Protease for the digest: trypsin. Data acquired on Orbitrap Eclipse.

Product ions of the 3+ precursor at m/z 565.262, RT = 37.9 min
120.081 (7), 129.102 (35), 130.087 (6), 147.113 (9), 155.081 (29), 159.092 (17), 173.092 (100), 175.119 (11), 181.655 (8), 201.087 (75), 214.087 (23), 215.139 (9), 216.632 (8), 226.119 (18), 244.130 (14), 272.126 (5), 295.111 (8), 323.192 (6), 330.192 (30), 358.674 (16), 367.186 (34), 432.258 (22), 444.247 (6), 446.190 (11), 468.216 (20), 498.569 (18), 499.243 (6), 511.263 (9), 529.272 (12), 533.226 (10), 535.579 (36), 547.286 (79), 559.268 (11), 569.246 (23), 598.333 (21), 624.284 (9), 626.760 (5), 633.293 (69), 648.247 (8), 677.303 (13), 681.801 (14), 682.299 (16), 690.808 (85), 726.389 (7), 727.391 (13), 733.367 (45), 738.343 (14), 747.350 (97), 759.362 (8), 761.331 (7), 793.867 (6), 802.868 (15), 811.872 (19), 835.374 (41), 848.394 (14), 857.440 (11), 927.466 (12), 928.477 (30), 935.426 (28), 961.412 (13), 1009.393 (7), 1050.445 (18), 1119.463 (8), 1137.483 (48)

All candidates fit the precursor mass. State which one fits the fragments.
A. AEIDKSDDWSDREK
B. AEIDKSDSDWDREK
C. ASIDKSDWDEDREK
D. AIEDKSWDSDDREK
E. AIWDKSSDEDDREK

B
Matched b and y ion counts: 15 for A, 18 for B, 5 for C, 10 for D and 5 for E.

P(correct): 99%
Matched peaks: y1-H2O at 129.102, y1-NH3 at 130.087, y1 at 147.113, imm(W) at 159.092, a2 at 173.092, b2 at 201.087, y3(2+) at 216.632, int. DK at 244.130, y5-NH3(2+) at 358.674, y5(2+) at 367.186, y3 at 432.258, int. IDKS at 444.247, int. DKSD at 446.190, y7(2+) at 468.216, y12(3+) at 498.569, y4-H2O at 529.272, y4 at 547.286, y9(2+) at 569.246, y10-H2O(2+) at 624.284, y10(2+) at 633.293, y11-H2O(2+) at 681.801, y11-NH3(2+) at 682.299, y11(2+) at 690.808, y5 at 733.367, y12-H2O(2+) at 738.343, y12(2+) at 747.350, y13-H2O(2+) at 802.868, y13(2+) at 811.872, y6 at 848.394, y7 at 935.426, b9 at 961.412, y8 at 1050.445, y9 at 1137.483